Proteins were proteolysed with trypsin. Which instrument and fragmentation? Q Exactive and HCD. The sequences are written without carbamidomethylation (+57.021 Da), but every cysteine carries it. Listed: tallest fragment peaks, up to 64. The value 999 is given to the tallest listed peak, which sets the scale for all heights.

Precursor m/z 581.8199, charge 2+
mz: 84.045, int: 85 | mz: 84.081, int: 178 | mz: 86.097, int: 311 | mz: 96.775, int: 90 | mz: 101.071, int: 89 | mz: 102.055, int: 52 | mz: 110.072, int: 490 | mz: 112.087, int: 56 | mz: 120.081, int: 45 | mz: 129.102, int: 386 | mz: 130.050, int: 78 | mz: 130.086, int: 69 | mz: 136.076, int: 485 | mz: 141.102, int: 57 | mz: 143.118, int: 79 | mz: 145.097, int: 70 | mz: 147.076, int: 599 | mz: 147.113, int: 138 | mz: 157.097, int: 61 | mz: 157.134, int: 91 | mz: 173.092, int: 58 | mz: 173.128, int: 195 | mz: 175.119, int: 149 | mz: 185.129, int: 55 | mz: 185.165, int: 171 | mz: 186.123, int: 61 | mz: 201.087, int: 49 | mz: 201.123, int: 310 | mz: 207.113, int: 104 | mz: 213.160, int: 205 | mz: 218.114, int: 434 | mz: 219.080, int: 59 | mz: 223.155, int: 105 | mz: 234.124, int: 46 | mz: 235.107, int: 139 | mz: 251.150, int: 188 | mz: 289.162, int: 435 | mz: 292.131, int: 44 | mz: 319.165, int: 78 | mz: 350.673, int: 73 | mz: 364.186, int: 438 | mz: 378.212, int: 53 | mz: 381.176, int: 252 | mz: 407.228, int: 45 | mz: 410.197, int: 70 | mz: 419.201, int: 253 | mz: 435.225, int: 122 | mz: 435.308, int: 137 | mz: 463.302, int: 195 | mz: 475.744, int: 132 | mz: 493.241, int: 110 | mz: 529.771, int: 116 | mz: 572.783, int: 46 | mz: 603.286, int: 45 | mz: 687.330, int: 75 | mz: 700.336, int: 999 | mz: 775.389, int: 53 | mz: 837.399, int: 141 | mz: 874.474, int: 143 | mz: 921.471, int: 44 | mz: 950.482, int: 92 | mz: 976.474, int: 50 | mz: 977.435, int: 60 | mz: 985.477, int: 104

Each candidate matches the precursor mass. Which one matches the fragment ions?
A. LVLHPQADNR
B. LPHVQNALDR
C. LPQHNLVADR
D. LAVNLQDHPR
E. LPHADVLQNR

A, sequence LVLHPQADNR.

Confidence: 0.99
Annotation:
y1	175.119
y2	289.162
y5	603.286
y6	700.336
y6²⁺	350.673
y7	837.399
y7²⁺	419.201
y8	950.482
y8²⁺	475.744
b2	213.160
b4	463.302
b8	874.474
y7-H2O²⁺	410.197
a2	185.165
a4	435.308
imm. Q-NH3	84.045
imm. L/I	86.097
imm. Q	101.071
imm. H	110.072
imm. R-NH3	112.087